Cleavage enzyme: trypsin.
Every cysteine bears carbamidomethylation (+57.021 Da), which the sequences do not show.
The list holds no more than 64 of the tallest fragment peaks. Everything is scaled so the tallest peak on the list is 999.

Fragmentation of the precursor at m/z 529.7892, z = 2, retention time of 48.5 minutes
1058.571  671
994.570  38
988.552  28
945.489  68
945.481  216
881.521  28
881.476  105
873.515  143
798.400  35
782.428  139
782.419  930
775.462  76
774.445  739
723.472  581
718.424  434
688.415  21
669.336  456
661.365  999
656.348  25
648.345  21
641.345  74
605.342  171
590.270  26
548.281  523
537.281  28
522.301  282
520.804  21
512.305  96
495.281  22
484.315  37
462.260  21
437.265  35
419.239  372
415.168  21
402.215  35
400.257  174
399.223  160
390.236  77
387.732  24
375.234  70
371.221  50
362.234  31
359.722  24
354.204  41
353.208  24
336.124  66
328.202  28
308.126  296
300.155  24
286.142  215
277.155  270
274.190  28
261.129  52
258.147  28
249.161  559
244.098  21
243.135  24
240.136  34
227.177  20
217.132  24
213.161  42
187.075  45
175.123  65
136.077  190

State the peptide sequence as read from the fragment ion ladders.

The precursor at m/z 529.7892 with charge 2+ has a neutral mass of 1057.564 Da.

From a start of water plus a proton (19.018), the y ions read from the C-terminal end:
y2 274.190: +255.172 = a gap that fits R + V (order open)
y3 375.234: +101.044 = T
y4 522.301: +147.067 = F
y5 669.336: +147.035 = M(+15.99)
y6 782.419: +113.083 = L/I
y7 945.489: +163.070 = Y
Last y ion to whole peptide (MH+): 113.08 = L/I

b ladder, starting at 1.007 for a proton, read from the N-terminus:
b2 277.155: +276.148 = a gap that fits L/I + Y (order open)
b3 390.236: +113.081 = L/I
b4 537.281: +147.045 = M(+15.99)

These steps get as far as LYLM[+15.9949]FT[255.172 Da], leaving the gaps open. L stands for leucine or isoleucine, which have the same mass.

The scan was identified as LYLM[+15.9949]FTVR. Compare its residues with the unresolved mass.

VR accounts for the 255.172 gap (calc. 255.170).
Calculated mass 1057.563 Da; observed 1057.564 Da.

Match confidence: 99%
Annotated peaks: 136.077 is imm. Y, 249.161 is a2, 274.190 is y2, 277.155 is b2, 375.234 is y3, 390.236 is b3, 522.301 is y4, 537.281 is b4, 605.342 is y5-64, 669.336 is y5, 718.424 is y6-64, 782.419 is y6, 945.489 is y7, 1058.571 is parent